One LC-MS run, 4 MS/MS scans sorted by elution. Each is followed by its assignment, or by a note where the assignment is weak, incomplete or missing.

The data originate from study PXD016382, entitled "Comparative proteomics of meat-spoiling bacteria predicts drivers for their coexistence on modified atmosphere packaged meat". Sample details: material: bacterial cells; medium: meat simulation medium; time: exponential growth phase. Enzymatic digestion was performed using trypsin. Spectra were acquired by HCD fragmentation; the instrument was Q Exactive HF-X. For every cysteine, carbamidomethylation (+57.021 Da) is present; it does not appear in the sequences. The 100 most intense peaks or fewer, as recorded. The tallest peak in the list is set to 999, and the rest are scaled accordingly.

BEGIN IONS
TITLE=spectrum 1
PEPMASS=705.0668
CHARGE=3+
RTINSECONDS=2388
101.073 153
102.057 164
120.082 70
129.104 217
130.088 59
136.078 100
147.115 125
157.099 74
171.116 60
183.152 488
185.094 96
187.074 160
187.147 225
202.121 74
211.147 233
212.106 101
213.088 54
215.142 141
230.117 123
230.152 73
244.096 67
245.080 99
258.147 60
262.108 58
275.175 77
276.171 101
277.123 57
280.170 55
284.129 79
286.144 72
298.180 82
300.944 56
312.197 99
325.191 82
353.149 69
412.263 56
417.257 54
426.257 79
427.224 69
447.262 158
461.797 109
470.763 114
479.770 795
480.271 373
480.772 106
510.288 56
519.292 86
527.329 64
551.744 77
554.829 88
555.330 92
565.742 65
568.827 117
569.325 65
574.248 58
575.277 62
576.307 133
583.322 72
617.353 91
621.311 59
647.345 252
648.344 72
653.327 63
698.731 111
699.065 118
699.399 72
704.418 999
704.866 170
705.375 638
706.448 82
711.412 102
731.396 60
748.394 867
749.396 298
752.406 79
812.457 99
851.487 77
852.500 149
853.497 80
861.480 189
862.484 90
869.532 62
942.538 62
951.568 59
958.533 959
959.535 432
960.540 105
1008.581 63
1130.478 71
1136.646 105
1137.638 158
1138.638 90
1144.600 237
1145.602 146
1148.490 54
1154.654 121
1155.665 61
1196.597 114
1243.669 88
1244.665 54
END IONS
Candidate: QTITKPTVVGEPITAETAQK as its M+1 isotope
Confidence: very high, 99%
Lower-ranked matches: none
Molecular formula: C92H158N24O32; Share of listed intensity explained: 69%; Cleavages seen: 11 of 19; Organism: Carnobacterium divergens
Fragment annotation: 101.073: a1, 102.057: Imm-E, 129.104: y1-H2O, 130.088: y1-NH3, 147.115: y1, 157.099: internal-VG, 183.152: internal-PI-CO, 187.074: internal-GE, 187.147: internal-TI-CO, 202.121: a2, 211.147: internal-PI, 212.106: b2-H2O, 213.088: b2-NH3, 215.142: internal-TI, 230.117: b2, 230.152: internal-TK, 258.147: y2-NH3, 275.175: y2, 280.170: internal-PTV-H2O, 284.129: internal-GEP, 286.144: internal-VGE, 298.180: internal-PTV, 312.197: internal-PIT, 325.191: b3-H2O, 426.257: b8-H2O²⁺, 427.224: b4-NH3, 447.262: y4, 470.763: y9-H2O²⁺, 479.770: y9²⁺, 480.271: y9²⁺ 13C, 480.772: y9²⁺ 13C2, 568.827: b11-H2O²⁺, 569.325: b11-H2O²⁺ 13C, 576.307: y5, 617.353: b12-H2O²⁺, 647.345: y6, 648.344: y6 13C, 698.731: precursor-H2O³⁺, 699.065: precursor-H2O³⁺ 13C, 699.399: precursor-H2O³⁺ 13C2, 748.394: y7, 749.396: y7 13C, 852.500: b8-NH3, 853.497: b8-NH3 13C, 861.480: y8, 862.484: y8 13C, 951.568: b9-NH3, 958.533: y9, 959.535: y9 13C, 960.540: y9 13C2, 1008.581: b10-NH3, 1136.646: b11-H2O, 1137.638: b11-NH3, 1138.638: b11-NH3 13C, 1144.600: y11, 1145.602: y11 13C, 1154.654: b11, 1155.665: b11 13C, 1243.669: y12, 1244.665: y12 13C

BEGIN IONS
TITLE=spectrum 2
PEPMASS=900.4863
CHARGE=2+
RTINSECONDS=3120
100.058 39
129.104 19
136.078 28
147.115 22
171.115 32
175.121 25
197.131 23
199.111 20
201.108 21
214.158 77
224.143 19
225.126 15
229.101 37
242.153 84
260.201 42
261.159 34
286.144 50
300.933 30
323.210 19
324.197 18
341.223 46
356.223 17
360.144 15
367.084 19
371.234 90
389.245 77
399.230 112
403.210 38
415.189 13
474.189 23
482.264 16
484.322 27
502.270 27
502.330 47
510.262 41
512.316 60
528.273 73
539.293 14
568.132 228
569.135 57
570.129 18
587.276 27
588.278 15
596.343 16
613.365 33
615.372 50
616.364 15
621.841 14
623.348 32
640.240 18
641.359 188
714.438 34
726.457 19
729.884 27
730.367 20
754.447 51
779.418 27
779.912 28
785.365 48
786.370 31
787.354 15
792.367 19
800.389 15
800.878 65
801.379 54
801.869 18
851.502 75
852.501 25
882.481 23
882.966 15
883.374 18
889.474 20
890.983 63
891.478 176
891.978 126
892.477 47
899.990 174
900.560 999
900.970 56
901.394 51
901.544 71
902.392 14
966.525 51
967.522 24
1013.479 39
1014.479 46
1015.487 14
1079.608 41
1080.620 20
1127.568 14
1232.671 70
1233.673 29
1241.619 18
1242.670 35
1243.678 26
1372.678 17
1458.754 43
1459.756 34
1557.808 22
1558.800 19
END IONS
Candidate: QLVSEYLDHVIVNNR as its M+1 isotope
Confidence: very high, 99%
Lower-ranked matches: none
Molecular formula: C79H127N23O25; Share of listed intensity explained: 30%; Cleavages seen: 10 of 14; Organism: Carnobacterium divergens
Fragment annotation: 136.078: Imm-Y, 175.121: y1, 214.158: a2, 224.143: b2-H2O, 225.126: b2-NH3, 242.153: b2, 323.210: b3-H2O, 324.197: b3-NH3, 341.223: b3, 403.210: y3, 539.293: b5-H2O, 615.372: y5, 621.841: y10²⁺, 714.438: y6, 729.884: y12²⁺, 779.418: y13²⁺, 851.502: y7, 852.501: y7 13C, 890.983: precursor-H2O²⁺, 891.478: precursor-NH3²⁺, 891.978: precursor-NH3²⁺ 13C, 892.477: precursor-NH3²⁺ 13C2, 899.990: precursor²⁺, 966.525: y8, 967.522: y8 13C, 1079.608: y9, 1080.620: y9 13C, 1242.670: y10, 1243.678: y10 13C, 1458.754: y12, 1459.756: y12 13C, 1557.808: y13, 1558.800: y13 13C

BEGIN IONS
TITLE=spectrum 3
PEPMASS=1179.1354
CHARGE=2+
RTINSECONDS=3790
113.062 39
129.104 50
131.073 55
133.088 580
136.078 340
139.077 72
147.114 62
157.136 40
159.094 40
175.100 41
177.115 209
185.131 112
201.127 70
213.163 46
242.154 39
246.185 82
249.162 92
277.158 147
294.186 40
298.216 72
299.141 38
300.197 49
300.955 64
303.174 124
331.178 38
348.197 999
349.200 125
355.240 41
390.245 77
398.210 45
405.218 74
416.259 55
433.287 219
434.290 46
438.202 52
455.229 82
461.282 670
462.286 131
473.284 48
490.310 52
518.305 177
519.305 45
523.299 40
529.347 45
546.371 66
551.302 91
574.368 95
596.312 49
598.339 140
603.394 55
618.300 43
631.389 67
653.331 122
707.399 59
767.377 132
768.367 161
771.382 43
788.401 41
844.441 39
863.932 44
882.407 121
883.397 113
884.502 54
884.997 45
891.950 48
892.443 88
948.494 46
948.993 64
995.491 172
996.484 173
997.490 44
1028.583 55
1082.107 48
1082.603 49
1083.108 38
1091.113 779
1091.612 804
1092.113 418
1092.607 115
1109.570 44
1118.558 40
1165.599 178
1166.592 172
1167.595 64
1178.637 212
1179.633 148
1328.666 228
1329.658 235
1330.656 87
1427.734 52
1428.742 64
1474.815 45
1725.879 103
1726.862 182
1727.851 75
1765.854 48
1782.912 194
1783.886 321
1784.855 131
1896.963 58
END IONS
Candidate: ALYLIGPSNVYGILDNGSNTFK as its M+1 isotope
Confidence: very high, 98%
Lower-ranked matches: none
Molecular formula: C108H166N26O33; Share of listed intensity explained: 44%; Cleavages seen: 15 of 21; Organism: Carnobacterium divergens
Fragment annotation: 129.104: y1-H2O, 136.078: Imm-Y, 147.114: y1, 157.136: a2, 185.131: b2, 277.158: y2-NH3, 294.186: y2, 299.141: internal-PSN, 348.197: b3, 349.200: b3 13C, 390.245: internal-LYL, 398.210: internal-PSNV, 433.287: a4, 434.290: a4 13C, 461.282: b4, 462.286: b4 13C, 546.371: a5, 574.368: b5, 596.312: y5, 603.394: a6, 618.300: internal-PSNVYG, 631.389: b6, 653.331: y6, 767.377: y7, 882.407: y8, 891.950: y17²⁺, 892.443: y17²⁺ 13C, 948.494: y18²⁺, 948.993: y18²⁺ 13C, 995.491: y9, 1028.583: b10, 1165.599: y11, 1166.592: y11 13C, 1167.595: y11 13C2, 1328.666: y12, 1329.658: y12 13C, 1330.656: y12 13C2, 1427.734: y13, 1428.742: y13 13C, 1725.879: y16, 1765.854: y17-NH3

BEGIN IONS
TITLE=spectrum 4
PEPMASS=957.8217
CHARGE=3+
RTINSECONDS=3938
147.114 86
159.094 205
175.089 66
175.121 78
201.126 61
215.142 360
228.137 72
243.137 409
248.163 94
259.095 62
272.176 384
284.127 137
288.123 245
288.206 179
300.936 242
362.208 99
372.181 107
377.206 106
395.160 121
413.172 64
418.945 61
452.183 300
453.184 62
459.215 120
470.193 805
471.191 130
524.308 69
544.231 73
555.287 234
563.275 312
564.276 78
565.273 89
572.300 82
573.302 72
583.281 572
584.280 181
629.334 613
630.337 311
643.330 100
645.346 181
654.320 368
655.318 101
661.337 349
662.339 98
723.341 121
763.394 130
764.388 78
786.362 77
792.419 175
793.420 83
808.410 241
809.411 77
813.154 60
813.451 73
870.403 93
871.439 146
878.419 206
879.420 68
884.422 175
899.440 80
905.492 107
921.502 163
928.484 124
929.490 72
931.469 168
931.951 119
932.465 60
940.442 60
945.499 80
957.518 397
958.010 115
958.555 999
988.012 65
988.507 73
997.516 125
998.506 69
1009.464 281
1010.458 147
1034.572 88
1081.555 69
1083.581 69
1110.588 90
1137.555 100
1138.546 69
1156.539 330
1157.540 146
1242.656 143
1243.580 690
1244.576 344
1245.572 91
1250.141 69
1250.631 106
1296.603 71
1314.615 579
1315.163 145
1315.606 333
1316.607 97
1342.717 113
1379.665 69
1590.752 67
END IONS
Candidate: IEESDMYLRPDLTSWLIFPW(ox)GTGK as its M+1 isotope
Confidence: moderate, 80%
Lower-ranked matches: other (very low, 20%)
Fragment annotation: 147.114: y1, 159.094: Imm-W, 215.142: a2, 243.137: b2, 362.208: y4, 372.181: b3, 459.215: b4, 643.330: y6-H2O, 645.346: y11-H2O²⁺, 661.337: y6, 662.339: y6 13C, 723.341: b12-NH3²⁺, 808.410: y7, 809.411: y7 13C, 921.502: y8, 945.499: y16²⁺, 1034.572: y9, 1083.581: y18²⁺, 1250.141: y21²⁺